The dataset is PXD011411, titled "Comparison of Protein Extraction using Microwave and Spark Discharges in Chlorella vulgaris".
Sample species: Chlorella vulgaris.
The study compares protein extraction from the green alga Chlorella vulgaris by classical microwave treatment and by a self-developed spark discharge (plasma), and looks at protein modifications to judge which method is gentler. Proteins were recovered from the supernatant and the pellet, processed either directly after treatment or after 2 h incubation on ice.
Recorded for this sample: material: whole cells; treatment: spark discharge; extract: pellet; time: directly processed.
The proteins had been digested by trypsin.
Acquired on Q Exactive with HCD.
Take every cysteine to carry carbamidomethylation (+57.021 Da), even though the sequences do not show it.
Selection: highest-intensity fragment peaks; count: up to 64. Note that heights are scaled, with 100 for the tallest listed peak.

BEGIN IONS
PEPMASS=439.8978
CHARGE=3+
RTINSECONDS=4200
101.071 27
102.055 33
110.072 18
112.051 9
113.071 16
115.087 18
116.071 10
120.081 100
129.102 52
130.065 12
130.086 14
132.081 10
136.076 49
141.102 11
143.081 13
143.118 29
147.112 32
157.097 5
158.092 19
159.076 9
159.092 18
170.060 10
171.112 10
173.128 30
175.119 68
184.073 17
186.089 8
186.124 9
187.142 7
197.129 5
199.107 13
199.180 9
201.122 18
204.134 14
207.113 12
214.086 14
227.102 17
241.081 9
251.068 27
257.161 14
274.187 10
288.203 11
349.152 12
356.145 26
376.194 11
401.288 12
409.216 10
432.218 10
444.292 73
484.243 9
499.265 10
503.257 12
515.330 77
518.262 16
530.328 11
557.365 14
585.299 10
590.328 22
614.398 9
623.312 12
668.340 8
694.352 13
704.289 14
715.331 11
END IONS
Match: YGQPEEVAGLVR (99%)
Modified residues: none | Elemental formula: C58H92N16O19 | Precursor error: -0.7 ppm | Intensity explained: 35% | Cleavages seen: 6 of 11 | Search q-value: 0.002 | From protein: 3-oxoacyl-[acyl-carrier-protein] reductase (D9Q98_007446, A0A9D4YVL8) | Residues: 264-275 | Protein's organism: Chlorella vulgaris | Measured neutral mass: 1316.672 Da
Assignments: 175.119 y1, 274.187 y2, 444.292 y4, 515.330 y5, 614.398 y6, 349.152 b3, 704.289 b6, 158.092 y1-NH3, 257.161 y2-NH3, 356.145 int(PEE), 101.071 imm. Q, 102.055 imm. E, 136.076 imm. Y
Another precursor seems to contribute: RLDGGTDAELLR, charge 3, m/z 439.24; its peaks: 288.203 y2, 401.288 y3, 499.265 b5, 530.328 y4, 715.331 b7